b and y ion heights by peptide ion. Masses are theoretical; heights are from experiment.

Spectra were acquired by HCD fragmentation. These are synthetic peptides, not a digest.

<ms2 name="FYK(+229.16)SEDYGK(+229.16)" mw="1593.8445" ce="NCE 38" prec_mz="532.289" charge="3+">
<mz_array>311.139 334.702 376.276 433.297 596.361 642.864 668.397 711.387 724.395 755.429 840.430 884.472 927.462 999.498</mz_array>
<intensity_array>100 110 470 999 569 390 190 599 90 50 60 30 50 30</intensity_array>
<annotation>"b2" "b3++" "y1" "y2" "y3" "y7++" "b3" "y4" "y8++" "b4" "y5" "b5" "y6" "b6"</annotation>
</ms2>

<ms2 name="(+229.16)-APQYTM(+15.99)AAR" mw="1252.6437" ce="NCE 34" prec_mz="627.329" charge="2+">
<mz_array>175.119 246.156 301.207 317.193 398.260 477.229 526.319 689.382 728.340 790.430 856.398 937.465 953.451 1008.502 1079.539</mz_array>
<intensity_array>270 20 999 30 10 100 90 80 40 60 20 20 300 20 30</intensity_array>
<annotation>"y1" "y2" "b1" "y3" "b2" "y8++" "b3" "b4" "y6" "b5" "y7" "b6" "y8" "b7" "b8"</annotation>
</ms2>

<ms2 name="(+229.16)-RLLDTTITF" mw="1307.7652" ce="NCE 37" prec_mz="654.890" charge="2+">
<mz_array>166.086 267.134 364.237 386.271 414.761 465.285 521.827 572.350 612.439 727.466 828.514 929.562 1042.646 1143.693</mz_array>
<intensity_array>529 679 999 90 220 839 410 230 60 619 120 829 240 40</intensity_array>
<annotation>"y1" "y2" "b4++" "b1" "b5++" "b6++" "b7++" "b8++" "b3" "b4" "b5" "b6" "b7" "b8"</annotation>
</ms2>

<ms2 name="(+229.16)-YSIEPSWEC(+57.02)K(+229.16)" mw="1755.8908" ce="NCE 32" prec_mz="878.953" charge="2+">
<mz_array>376.276 393.234 480.266 518.260 536.306 593.350 665.349 722.392 819.445 851.428 906.477 938.460 1035.513 1092.556 1164.556 1221.599 1277.640 1364.672 1381.630</mz_array>
<intensity_array>160 310 400 20 310 280 160 829 40 120 70 80 999 40 220 110 90 240 30</intensity_array>
<annotation>"y1" "b1" "b2" "y6++" "y2" "b3" "y3" "b4" "b5" "y4" "b6" "y5" "y6" "b7" "y7" "b8" "y8" "y9" "b9"</annotation>
</ms2>

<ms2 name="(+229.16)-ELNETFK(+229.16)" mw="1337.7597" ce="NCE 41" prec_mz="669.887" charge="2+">
<mz_array>359.213 376.276 472.297 523.344 586.340 624.392 715.382 753.434 816.430 867.477 963.498 980.561</mz_array>
<intensity_array>999 480 310 340 340 300 380 130 210 140 80 140</intensity_array>
<annotation>"b1" "y1" "b2" "y2" "b3" "y3" "b4" "y4" "b5" "y5" "b6" "y6"</annotation>
</ms2>